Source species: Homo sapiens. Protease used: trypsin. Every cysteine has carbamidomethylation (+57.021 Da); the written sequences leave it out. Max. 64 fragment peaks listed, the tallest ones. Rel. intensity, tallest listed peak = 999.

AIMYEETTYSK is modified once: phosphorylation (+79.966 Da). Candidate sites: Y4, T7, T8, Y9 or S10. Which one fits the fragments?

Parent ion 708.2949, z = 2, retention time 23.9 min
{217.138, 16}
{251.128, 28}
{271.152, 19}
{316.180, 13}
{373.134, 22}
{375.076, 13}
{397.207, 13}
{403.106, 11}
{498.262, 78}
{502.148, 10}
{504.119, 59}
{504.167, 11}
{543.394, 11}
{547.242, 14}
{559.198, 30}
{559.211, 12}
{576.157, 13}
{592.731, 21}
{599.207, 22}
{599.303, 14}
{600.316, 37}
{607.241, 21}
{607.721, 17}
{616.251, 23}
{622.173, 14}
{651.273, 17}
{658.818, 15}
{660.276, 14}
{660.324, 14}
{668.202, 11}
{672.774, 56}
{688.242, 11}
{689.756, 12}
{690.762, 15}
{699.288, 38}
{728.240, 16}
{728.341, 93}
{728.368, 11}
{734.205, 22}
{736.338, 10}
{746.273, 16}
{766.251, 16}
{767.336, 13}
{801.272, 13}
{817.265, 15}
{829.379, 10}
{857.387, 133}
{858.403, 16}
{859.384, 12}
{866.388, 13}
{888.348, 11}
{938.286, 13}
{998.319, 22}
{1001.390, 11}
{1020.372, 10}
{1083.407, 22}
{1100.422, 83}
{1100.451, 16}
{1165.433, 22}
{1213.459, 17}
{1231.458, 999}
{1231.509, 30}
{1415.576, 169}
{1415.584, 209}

The modification must be on Y4, not on T7, to fit b4 at 559.198, y6 at 728.341 and y7 at 857.387. The ions b4 at 559.198, y6 at 728.341 and y7 at 857.387 fit Y4 and not T8. With the modification on Y4 there is a fit to b4 at 559.198, y6 at 728.341 and y7 at 857.387; with it on Y9 there is not. Modified at Y4: AIMY[Phospho]EETTYSK.

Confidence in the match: 0.99
Assigned peaks:
ion	m/z
y9	1231.46
precursor	1415.58
y7	857.39
y6	728.34
y8	1100.42
internal MY[Phospho]E	504.12
y10(2+)	672.77
precursor-18(2+)	699.29
b4	559.20
y9-17(2+)	607.72
y5	599.30
y3	397.21
internal MY[Phospho]	375.08
b5	688.24